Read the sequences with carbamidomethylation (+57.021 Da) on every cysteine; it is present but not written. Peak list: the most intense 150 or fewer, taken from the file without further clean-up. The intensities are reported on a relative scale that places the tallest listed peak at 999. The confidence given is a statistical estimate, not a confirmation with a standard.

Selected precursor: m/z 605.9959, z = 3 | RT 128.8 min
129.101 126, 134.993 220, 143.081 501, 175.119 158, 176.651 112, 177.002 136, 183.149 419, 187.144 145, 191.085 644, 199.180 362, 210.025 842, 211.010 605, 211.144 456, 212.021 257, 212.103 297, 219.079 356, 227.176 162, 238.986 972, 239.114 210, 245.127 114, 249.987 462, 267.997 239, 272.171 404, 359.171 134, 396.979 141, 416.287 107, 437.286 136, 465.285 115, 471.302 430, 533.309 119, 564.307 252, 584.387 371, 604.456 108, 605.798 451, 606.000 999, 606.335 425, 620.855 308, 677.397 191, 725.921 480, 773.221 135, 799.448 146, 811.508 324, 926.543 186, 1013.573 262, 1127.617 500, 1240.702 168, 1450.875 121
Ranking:
  SMFPLINSN(+0.98)NLLAKPR (confidence 95%)
  SMFPLINSNN(+0.98)LLAKPR (confidence 5%)
The site of the modification is ambiguous.
Molecular formula: C81H134N22O23S
Share of listed intensity explained: 56%
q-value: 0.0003
Measured neutral mass: 1814.966 Da
Fragment annotation, assuming the first:
- y1, 175.119
- PL-CO internal, 183.149
- a2, 191.085
- LI-CO internal, 199.180
- PL internal, 211.144
- b2, 219.079
- LI internal, 227.176
- FP internal, 245.127
- y2, 272.171
- y4, 471.302
- y14+++, 533.309
- y10++, 564.307
- y5, 584.387
- p+++, 606.000
- p+++ M+1, 606.335
- y11++, 620.855
- y12++, 677.397
- y13++, 725.921
- y14++, 799.448
- y7, 811.508
- y8, 926.543
- y9, 1013.573
- y10, 1127.617
- y11, 1240.702

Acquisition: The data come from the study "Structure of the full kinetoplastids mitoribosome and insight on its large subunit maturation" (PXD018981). The study covers Leishmania tarentolae and Trypanosoma cruzi cruzi. Protease used: trypsin. Acquisition was done on Q Exactive.